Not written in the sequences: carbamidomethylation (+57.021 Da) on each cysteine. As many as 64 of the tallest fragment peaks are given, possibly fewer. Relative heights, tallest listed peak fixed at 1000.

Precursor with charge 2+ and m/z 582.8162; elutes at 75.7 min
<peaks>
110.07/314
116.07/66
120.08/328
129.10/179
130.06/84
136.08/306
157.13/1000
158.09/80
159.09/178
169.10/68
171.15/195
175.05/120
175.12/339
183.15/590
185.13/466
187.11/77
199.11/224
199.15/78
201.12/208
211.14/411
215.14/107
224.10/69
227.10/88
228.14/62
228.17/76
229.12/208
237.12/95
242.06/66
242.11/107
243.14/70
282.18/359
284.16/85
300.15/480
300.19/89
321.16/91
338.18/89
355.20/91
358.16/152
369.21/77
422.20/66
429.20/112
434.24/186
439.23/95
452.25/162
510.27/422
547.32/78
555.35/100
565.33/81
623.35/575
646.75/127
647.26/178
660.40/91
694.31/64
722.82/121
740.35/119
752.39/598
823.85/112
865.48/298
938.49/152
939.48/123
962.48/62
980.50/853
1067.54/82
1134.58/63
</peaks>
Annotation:
mz,ion
175.12,y1
338.18,y2
439.23,y3
510.27,y4
623.35,y5
752.39,y6
865.48,y7
980.50,y8
185.13,b2
300.15,b3
158.09,y1-NH3
321.16,y2-NH3
422.20,y3-NH3
157.13,a2
201.12,LD-CO internal
215.14,IE-CO internal
229.12,LD internal
243.14,IE internal
358.16,DIE internal
136.08,Y immonium
What it could be:
1. ALDIEIATYR: 50%
2. ALDLEIATYR: 50%

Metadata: Material from Homo sapiens was analysed. Digestion protease: trypsin. Fragmentation by HCD.